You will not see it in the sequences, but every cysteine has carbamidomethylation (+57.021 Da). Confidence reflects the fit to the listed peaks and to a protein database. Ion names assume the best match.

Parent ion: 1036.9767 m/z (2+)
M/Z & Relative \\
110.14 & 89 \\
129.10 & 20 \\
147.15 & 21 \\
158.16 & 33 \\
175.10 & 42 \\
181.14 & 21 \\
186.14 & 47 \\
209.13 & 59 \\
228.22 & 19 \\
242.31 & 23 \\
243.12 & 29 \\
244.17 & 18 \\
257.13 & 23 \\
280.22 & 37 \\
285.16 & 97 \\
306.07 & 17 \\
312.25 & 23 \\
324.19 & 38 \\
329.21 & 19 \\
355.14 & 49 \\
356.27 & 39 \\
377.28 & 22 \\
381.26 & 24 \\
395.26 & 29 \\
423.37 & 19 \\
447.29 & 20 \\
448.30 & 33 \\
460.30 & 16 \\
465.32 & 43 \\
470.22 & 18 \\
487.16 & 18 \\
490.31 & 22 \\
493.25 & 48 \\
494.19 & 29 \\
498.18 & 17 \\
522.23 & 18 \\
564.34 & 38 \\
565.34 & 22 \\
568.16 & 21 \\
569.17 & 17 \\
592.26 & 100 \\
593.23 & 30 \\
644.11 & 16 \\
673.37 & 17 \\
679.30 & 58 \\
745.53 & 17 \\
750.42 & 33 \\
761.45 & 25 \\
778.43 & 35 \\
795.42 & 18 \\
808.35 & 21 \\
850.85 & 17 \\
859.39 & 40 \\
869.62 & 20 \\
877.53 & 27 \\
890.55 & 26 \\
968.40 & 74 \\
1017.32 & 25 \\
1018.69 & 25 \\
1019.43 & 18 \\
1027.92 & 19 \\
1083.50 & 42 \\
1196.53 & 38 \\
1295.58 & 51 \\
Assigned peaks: 175.10 is y1 +R, 592.26 is y5, 808.35 is y7 +TD, 968.40 is y8 +C, 1083.50 is y9 +D, 1196.53 is y10 +L, 1295.58 is y11 +V, 859.39 is y15++, 186.14 is b2 +NA, 285.16 is b3 +V, 493.25 is b5 +AH, 564.34 is b6 +A, 679.30 is b7 +D, 778.43 is b8 +V, 877.53 is b9 +V, 329.21 is y3-H2O, 460.30 is y4-H2O, 761.45 is b8-NH3, 158.16 is a2, 257.13 is a3, 750.42 is a8, 1027.92 is p-H2O++, 110.14 is imm H, 593.23 is y5 isotope
Likeliest peptide: NAVAHADVVLDCTDNMATR
Assignment confidence: near certain, 99%
Mods: only the fixed ones
Molecular formula: C83H137N27O31S2
Monoisotopic mass: 2071.9415 Da
Mass error: -1.3 ppm
Matched intensity: 52%
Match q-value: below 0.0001
Neutral mass: 2071.939 Da
Stretches of unproven order: N1-A2, T13-D14, N15-T18

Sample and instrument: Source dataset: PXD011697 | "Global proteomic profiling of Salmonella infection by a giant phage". Recorded for this sample: organism: Salmonella enterica serovar Typhimurium; material: cells; medium: M9CA medium with glucose. Proteolytic enzyme: trypsin. Mass spectrometer used: Orbitrap Fusion Lumos. The fragment scans are low resolution (about ±0.5 m/z).